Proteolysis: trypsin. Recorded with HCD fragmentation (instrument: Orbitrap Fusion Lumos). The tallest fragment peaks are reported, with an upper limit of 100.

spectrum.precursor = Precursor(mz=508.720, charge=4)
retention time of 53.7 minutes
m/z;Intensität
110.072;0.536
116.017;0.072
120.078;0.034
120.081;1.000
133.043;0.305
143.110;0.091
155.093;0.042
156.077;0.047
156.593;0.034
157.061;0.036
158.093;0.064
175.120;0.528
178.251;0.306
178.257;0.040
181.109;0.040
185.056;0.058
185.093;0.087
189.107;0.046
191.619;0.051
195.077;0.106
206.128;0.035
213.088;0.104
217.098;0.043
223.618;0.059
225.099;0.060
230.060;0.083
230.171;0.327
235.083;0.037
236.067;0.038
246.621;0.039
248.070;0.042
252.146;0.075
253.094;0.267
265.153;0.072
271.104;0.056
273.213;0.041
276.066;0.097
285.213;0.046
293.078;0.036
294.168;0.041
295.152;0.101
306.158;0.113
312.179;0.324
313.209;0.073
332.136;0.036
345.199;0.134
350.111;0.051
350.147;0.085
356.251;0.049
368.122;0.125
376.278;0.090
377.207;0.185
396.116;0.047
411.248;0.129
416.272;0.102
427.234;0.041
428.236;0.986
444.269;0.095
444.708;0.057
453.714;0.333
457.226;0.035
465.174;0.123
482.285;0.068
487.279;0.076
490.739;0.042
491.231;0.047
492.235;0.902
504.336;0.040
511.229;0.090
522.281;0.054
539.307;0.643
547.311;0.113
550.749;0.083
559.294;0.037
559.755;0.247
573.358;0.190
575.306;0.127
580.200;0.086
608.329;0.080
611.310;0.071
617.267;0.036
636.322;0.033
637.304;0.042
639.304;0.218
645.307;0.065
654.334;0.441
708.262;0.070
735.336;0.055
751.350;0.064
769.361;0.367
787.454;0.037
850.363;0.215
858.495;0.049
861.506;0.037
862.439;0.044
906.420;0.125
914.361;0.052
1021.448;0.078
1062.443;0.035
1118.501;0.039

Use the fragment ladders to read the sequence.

The neutral mass of the precursor (m/z 508.720, 4+) is 2030.851 Da.

The y ladder begins at 19.018 (water plus a proton) and is read from the C-terminus:
y1 175.120: +156.102 = R
y2 312.179: +137.059 = H
y3 411.248: +99.069 = V
y4 482.285: +71.037 = A
y5 539.307: +57.022 = G
y6 654.334: +115.027 = a gap consistent with D
y7 769.361: +115.027 = D
y8 906.420: +137.059 = H
y9 1021.448: +115.028 = D
y10 1118.501: +97.053 = P
MH+ exceeds the last y ion by 913.36, corresponding to unidentified residues

From a start of one proton (1.007), the b ions read from the N-terminal end:
b1 377.207: +376.200 = M(+15.99) with the terminal +229.16
b2 492.235: +115.028 = D
b3 639.304: +147.069 = F
b5 914.361: +275.057 = tentatively C(+57.02) + D, order unknown

Combined: [+229.1629]-M[+15.9949]DF[gap 275.057]PDHD[gap 115.027]GAVHR. These steps give only the mass of each gap.

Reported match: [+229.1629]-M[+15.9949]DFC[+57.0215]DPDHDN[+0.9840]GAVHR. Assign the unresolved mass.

C[+57.0215]D accounts for the 275.057 gap (calc. 275.058).
N[+0.9840] accounts for the 115.027 gap (calc. 115.027).
Whole peptide: calculated 2030.841 Da, measured 2030.851.

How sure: 99%
Identified fragments: 175.120 is y_1+, 312.179 is y_2+, 156.593 is y_2++, 411.248 is y_3+, 206.128 is y_3++, 482.285 is y_4+, 539.307 is y_5+, 654.334 is y_6+, 769.361 is y_7+, 906.420 is y_8+, 453.714 is y_8++, 1021.448 is y_9+, 511.229 is y_9++, 1118.501 is y_10+, 559.755 is y_10++, 617.267 is y_11++, 377.207 is b_1+, 492.235 is b_2+, 639.304 is b_3+, 914.361 is b_5+, 158.093 is y_1-NH3+, 294.168 is y_2-H2O+, 295.152 is y_2-NH3+, 522.281 is y_5-NH3+, 637.304 is y_6-NH3+, 751.350 is y_7-H2O+, 444.708 is y_8-H2O++, 550.749 is y_10-H2O++, 428.236 is b_2-CH4SO+, 575.306 is b_3-CH4SO+, 735.336 is b_4-CH4SO+, 850.363 is b_5-CH4SO+, 1062.443 is b_7-CH4SO+, 611.310 is a_3+, 185.093 is internal DP-CO, 213.088 is internal DP, 225.099 is internal DH-CO, 248.070 is internal C[+57.0215]D-CO, 253.094 is internal DH, 276.066 is internal C[+57.0215]D, 350.147 is internal PDH, 368.122 is internal DHD, 465.174 is internal DPDH, 580.200 is internal PDHDN[+0.9840], 110.072 is H immonium, 120.081 is F immonium, 133.043 is C(cam) immonium, 230.171 is intact tag